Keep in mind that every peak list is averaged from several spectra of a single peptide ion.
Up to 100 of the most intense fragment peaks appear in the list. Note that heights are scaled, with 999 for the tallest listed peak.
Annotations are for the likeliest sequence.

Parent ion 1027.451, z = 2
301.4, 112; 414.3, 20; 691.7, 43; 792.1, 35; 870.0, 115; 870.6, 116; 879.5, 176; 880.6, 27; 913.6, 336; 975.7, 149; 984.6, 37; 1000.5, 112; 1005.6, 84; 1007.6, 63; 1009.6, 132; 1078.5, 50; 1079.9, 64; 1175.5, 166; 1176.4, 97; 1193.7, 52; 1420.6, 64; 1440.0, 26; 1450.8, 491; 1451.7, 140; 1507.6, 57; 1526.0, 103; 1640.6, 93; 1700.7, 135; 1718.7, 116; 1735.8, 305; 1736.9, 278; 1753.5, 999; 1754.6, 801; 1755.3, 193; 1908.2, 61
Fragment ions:
y3+ 301.4
y4+ 414.3
y7+ 691.7
y9+ 879.5
y10+ 1007.6
y11+ 1078.5
y12+ 1193.7
y14+ 1450.8
y16++ 870.0
y17++ 913.6
b10+ 1175.5
b13+ 1420.6
b15+ 1640.6
b16+ 1753.5
b16-H2O+ 1735.8
y9+ 13C 880.6
b10+ 13C 1176.4
y14+ 13C 1451.7
b16-H2O+ 13C 1736.9
b16+ 13C 1754.6
Proposed sequence: DISC(+57.02)QPC(+57.02)DAQSTGGYIPGK (99%)
Chemical formula: C84H132N24O32S2
Source protein: Mitochondrial inner membrane protease atp23 (atp23, Q1MTR0)
Location: 47-65
Species: Schizosaccharomyces pombe
Stretches of unproven order: D1-I2, C4-Q5, P6-C7, S11-T12, G14-Y15, P17-K19

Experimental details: The material is from Schizosaccharomyces pombe. The spectra were recorded with CID fragmentation. MS2 resolution: low (0.5 m/z tolerance).